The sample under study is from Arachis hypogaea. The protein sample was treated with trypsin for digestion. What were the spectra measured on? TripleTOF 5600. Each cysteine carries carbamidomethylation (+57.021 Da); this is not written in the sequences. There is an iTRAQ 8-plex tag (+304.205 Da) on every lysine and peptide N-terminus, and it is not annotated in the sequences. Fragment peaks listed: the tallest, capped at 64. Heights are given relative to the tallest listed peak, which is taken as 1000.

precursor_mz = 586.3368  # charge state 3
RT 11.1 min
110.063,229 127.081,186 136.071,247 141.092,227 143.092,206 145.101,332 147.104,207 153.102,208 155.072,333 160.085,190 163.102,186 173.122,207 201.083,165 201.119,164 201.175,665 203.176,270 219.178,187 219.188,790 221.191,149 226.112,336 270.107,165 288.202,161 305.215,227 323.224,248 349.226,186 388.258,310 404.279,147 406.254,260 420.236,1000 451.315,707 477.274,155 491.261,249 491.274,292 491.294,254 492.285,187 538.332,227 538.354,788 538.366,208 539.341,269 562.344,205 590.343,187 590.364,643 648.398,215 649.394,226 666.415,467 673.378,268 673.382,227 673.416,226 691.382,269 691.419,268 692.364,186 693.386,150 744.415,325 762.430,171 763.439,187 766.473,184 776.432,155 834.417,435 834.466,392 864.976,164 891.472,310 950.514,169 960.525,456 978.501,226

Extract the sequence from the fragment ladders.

Converting the precursor at m/z 586.3368 (3+) to neutral mass gives 1755.989 Da.

y series, read from the C-terminus, beginning at water plus a proton (19.018):
y1 451.315: +432.297 = K(+304.21)
y2 538.354: +87.039 = S
y3 666.415: +128.061 = Q
Taking the last y ion from MH+ leaves 1090.58 = a gap of unknown composition

b series, reading in from the N-terminus, initial value a proton (1.007):
b1 420.236: +419.229 = D with the terminal +304.21
b2 491.274: +71.038 = A
b3 590.343: +99.069 = V
b4 691.382: +101.039 = T
b5 762.430: +71.048 = A
b6 891.472: +129.042 = E
b7 978.501: +87.029 = S

Given the precursor mass, the b ion at 978.501 and the y ion at 666.415 break bonds that are 113.09 apart: L/I

For the matched peptide, DAVTAESLQSK, the calculated mass is 1755.983 Da. The mass differences alone cannot distinguish L from I.

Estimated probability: 99%
Peak assignments:
m/z 451.315: y1
m/z 538.354: y2
m/z 666.415: y3
m/z 420.236: b1
m/z 491.274: b2
m/z 590.343: b3
m/z 691.382: b4
m/z 762.430: b5
m/z 891.472: b6
m/z 978.501: b7
m/z 648.398: y3-H2O
m/z 649.394: y3-NH3
m/z 673.382: b4-H2O
m/z 744.415: b5-H2O
m/z 562.344: a3